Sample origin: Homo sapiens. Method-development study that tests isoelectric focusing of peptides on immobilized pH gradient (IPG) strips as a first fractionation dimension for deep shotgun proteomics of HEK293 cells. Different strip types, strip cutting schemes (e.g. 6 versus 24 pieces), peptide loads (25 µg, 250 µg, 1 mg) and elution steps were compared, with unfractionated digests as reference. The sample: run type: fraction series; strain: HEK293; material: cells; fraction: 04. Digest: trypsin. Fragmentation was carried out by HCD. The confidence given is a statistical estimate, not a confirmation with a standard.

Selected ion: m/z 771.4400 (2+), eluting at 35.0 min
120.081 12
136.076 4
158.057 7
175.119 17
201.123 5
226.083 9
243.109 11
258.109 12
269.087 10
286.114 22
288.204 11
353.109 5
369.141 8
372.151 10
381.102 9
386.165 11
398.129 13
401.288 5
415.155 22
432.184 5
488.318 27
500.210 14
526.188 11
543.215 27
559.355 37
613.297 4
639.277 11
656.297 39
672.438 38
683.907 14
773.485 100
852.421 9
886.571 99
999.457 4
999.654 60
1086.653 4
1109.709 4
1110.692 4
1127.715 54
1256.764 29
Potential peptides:
1. (+43.01)-NQEQLLTLASILR - high, 99%
Modified residues: carbamylation on the N-terminus
Precursor mass error: +5.3 ppm
Explained intensity: 88%
Bonds covered: 12 of 12
Neutral mass: 1540.865 Da
Residues the ladder does not order: none
Ions assigned:
b1 158.06
y1 175.12
internal SI 201.12
internal QE 258.11
b2-NH3 269.09
b2 286.11
y2 288.20
internal QEQ 386.17
b3-NH3 398.13
y3 401.29
b3 415.16
y4 488.32
b4-NH3 526.19
b4 543.22
y5 559.36
b5-NH3 639.28
b5 656.30
y6 672.44
y12-H2O++ 683.91
y7 773.49
b7-H2O 852.42
y8 886.57
y9 999.65
y10-H2O 1109.71
y10-NH3 1110.69
y10 1127.72
y11 1256.76